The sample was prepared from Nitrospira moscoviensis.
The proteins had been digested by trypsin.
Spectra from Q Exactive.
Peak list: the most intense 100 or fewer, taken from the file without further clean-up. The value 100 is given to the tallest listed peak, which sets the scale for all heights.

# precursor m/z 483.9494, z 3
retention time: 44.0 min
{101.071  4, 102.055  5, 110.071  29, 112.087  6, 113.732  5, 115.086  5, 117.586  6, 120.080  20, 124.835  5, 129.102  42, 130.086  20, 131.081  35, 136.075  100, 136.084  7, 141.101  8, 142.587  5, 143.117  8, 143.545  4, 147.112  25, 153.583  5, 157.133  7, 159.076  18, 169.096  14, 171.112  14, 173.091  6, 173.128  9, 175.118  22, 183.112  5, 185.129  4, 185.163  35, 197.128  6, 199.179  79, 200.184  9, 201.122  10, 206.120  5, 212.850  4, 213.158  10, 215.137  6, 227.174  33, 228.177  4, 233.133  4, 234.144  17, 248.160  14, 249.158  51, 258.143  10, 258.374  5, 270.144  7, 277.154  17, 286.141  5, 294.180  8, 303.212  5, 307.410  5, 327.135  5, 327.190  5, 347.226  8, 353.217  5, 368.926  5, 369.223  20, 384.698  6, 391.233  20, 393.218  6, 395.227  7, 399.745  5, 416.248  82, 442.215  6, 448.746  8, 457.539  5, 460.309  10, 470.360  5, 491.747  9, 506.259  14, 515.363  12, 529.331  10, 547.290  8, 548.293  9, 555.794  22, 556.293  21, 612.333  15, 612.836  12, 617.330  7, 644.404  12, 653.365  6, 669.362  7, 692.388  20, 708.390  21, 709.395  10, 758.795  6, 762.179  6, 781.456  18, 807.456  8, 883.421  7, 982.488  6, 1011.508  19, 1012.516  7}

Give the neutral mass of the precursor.
1448.826 Da; that is (m/z − 1.00728) times 3.

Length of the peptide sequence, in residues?
12 amino acid residues.

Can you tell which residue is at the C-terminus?
The residue is lysine (K).

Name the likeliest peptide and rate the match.
- LLIVDDHELVRK 99%

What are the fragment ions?
a2 = 199.179 | y1-H2O = 129.102 | b2 = 227.174 | immonium H = 110.071 | y1 = 147.112 | y9 2+ = 555.794 | y9 2+ isotope = 556.293 | y6 2+ = 391.233 | y1-NH3 = 130.086 | y8 = 1011.508 | y6 = 781.456 | y10 2+ = 612.333 | y8 2+ = 506.259 | y5 = 644.404 | y10 2+ isotope = 612.836 | y4 = 515.363 | a2 isotope = 200.184 | y7 2+ = 448.746 | y8 isotope = 1012.516 | immonium R-NH3 = 112.087 | y2 = 303.212 | immonium E = 102.055 | b2 isotope = 228.177

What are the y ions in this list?
y1, y2, y4, y5, y6, y7, y8, y9 and y10.